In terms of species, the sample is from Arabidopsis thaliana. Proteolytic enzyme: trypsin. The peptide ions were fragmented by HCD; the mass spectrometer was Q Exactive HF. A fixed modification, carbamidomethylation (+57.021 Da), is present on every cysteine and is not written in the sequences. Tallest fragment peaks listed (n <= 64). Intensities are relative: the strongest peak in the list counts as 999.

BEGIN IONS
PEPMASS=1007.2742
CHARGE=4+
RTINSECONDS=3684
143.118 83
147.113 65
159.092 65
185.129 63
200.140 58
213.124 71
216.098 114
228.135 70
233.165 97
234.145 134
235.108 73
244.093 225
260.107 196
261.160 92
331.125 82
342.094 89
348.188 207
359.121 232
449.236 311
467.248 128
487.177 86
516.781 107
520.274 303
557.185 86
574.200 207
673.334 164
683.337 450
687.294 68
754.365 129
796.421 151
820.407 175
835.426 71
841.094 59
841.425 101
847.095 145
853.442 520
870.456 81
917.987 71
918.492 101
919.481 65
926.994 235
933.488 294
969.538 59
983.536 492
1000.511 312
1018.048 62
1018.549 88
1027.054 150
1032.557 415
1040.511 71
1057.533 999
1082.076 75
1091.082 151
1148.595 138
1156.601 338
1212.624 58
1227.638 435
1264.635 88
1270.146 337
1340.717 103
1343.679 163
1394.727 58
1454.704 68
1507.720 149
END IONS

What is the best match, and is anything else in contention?
VCKGEVFIVPAGHPFTILSQDQDFIAVGFGIYATNSK [very high]

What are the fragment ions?
147.113 → y(1)
185.129 → int(IA)
216.098 → int(SQ)
228.135 → int(AVG)
233.165 → int(FI-CO)
234.145 → y(2)
235.108 → int(YA)
244.093 → int(QD)
260.107 → b(2)
261.160 → int(FI)
331.125 → int(SQD)
348.188 → y(3)
359.121 → int(DQD)
449.236 → y(4)
467.248 → b(8)++
487.177 → int(QDQD)
516.781 → b(9)++
520.274 → y(5)
673.334 → b(6)
683.337 → y(6)
796.421 → y(7)
820.407 → b(7)
835.426 → y(8)-H2O
847.095 → b(23)+++
853.442 → y(8)
870.456 → b(16)++
917.987 → b(17)-H2O++
918.492 → b(17)-H2O++ 13C
926.994 → b(17)++
933.488 → b(8)
983.536 → b(18)++
1000.511 → y(9)
1018.048 → b(19)-H2O++
1018.549 → b(19)-H2O++ 13C
1027.054 → b(19)++
1032.557 → b(9)
1040.511 → y(10)-NH3
1057.533 → y(10)
1082.076 → b(20)-H2O++
1091.082 → b(20)++
1148.595 → b(21)++
1156.601 → y(11)
1212.624 → b(22)++
1227.638 → y(12)
1270.146 → b(23)++
1340.717 → y(13)
1343.679 → b(24)++
1394.727 → b(13)

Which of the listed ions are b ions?
b2, b6, b7, b8, b9, b13, b16, b17, b18, b19, b20, b21, b22, b23 and b24.

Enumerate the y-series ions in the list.
y1, y2, y3, y4, y5, y6, y7, y8, y9, y10, y11, y12 and y13.

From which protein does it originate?
Vicilin-like seed storage protein At3g22640 (PAP85, Q9LUJ7), residues 381 to 417 (shared; other genes: 2).

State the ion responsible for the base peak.
The peak at m/z 1057.533 is the ion y(10), which here means the last 10 residues (GFGIYATNSK), charge 1+.